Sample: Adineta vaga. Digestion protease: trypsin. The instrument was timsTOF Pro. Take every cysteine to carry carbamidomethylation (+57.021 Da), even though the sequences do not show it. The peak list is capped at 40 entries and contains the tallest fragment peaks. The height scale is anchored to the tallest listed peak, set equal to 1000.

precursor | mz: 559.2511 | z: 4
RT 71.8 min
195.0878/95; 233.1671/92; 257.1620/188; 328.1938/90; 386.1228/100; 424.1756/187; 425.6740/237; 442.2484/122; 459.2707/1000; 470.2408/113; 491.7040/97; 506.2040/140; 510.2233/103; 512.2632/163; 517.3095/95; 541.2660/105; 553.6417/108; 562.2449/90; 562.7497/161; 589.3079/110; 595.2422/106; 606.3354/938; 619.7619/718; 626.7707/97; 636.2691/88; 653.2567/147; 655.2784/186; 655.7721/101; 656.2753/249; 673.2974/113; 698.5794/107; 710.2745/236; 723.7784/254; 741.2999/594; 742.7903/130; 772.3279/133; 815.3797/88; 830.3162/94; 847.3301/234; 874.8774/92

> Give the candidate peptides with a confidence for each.
GHDDLGDHYLDAGDFFNAVR (99%)

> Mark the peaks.
y4 459.27, y5 606.34, b2 195.09, b6 595.24, b7 710.27, b8 847.33, b8 2+ 424.18, b10 2+ 562.24, b11 2+ 619.76, b12 2+ 655.28, b14 2+ 741.30, y2-NH3 257.16, y3-NH3 328.19, y4-NH3 442.25, y5-NH3 589.31

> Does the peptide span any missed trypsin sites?
No, none.